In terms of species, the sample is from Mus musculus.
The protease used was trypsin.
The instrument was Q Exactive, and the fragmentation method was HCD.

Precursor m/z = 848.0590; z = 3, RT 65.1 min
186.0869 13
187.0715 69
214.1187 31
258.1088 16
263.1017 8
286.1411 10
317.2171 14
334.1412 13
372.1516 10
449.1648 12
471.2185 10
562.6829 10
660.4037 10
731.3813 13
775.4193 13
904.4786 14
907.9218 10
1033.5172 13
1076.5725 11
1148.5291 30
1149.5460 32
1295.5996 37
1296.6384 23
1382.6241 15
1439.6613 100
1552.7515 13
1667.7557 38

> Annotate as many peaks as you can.
| m/z | ion |
|---|---|
| 317.2171 | y3 +GIK |
| 660.4037 | y5 +TK[+114.0429] |
| 775.4193 | y6 +D |
| 904.4786 | y7 +E |
| 1033.5172 | y8 +E |
| 1148.5291 | y9 +D |
| 1295.5996 | y10 +F |
| 1382.6241 | y11 +S |
| 1439.6613 | y12 +G |
| 1552.7515 | y13 +I |
| 1667.7557 | y14 +D |
| 907.9218 | y15^2 +F |
| 187.0715 | b2 +GE |
| 286.1411 | b3 +V |
| 471.2185 | b5 +NA |
| 186.0869 | int(NA) |
| 214.1187 | int(VN) |
| 258.1088 | int(AAD) |
| 263.1017 | int(FD) |
| 334.1412 | int(DAF) |
| 372.1516 | int(NAAD) |
| 449.1648 | int(DAFD) |

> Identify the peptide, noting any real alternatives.
GEVNAADAFDIGSFDEEDTK[+114.0429]GIK
Confidence: 0.99

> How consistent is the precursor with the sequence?
With a calculated m/z of 848.0575, the error comes to +1.8 ppm.

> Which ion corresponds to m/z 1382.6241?
m/z 1382.6241 = y11; the last 11 residues (SFDEEDTKGIK), charge 1+.

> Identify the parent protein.
Beta-adrenergic receptor kinase 1 (Grk2, Q99MK8), residues 475 to 497; number of other genes with the same peptide: 1.